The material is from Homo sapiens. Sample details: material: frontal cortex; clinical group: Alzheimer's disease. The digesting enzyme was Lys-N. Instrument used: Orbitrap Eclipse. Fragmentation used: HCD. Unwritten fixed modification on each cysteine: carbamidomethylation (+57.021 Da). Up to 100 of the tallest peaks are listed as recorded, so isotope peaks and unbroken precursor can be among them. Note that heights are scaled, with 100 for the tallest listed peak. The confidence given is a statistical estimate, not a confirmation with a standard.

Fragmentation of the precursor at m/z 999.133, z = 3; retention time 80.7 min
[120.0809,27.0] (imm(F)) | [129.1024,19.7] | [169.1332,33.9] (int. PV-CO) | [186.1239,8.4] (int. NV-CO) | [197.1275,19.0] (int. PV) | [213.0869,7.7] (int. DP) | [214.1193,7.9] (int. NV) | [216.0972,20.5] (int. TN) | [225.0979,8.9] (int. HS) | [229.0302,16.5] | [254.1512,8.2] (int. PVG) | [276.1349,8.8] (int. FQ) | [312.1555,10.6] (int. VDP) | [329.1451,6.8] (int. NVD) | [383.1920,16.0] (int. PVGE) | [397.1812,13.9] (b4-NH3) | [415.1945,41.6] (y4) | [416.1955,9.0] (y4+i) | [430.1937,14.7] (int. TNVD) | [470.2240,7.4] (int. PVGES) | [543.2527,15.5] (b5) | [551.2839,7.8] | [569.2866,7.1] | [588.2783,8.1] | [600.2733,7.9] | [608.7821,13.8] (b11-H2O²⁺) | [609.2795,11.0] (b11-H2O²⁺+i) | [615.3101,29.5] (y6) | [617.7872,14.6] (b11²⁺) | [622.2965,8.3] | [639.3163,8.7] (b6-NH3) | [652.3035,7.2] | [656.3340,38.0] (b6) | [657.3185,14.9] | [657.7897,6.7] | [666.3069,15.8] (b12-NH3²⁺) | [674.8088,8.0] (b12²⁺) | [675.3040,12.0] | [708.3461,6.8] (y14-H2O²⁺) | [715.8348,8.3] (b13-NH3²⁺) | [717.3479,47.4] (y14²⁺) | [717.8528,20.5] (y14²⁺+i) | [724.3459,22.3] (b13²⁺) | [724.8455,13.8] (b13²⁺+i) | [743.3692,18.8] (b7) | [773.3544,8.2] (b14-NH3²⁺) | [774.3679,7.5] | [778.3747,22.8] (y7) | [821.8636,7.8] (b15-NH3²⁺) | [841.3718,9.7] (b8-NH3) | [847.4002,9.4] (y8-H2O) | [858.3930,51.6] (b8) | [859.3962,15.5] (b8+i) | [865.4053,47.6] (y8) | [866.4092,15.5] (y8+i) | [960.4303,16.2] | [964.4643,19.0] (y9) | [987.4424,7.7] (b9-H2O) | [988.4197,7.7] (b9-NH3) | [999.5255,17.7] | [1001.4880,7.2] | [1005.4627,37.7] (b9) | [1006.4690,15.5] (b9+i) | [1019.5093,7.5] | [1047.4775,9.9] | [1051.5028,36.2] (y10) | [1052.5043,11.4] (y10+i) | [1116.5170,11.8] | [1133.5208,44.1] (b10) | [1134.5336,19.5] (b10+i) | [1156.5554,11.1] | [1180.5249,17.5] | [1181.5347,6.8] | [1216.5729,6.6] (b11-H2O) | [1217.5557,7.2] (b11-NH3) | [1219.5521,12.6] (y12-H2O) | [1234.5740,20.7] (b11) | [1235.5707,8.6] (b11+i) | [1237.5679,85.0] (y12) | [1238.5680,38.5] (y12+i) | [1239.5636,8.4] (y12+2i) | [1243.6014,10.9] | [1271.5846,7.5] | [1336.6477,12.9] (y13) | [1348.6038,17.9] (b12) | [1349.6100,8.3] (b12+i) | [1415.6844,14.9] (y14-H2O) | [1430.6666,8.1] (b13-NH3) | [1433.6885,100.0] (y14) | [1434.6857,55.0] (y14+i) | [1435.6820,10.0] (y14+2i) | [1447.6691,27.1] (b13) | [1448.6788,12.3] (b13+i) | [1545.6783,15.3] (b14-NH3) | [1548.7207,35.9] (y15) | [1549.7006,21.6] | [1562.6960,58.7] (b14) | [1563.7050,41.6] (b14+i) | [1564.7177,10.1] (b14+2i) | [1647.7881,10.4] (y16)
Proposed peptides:
* KNGNELSDFQTNVDPVGESVSYSIHSTA (near certain)
PTMs: none
Elemental formula: C127H195N35O49
Theoretical neutral mass: 2994.3843 Da
Source protein: Tyrosine-protein phosphatase non-receptor type substrate 1 (SIRPA, P78324)
Protein positions: 186-213
Protein's organism: Homo sapiens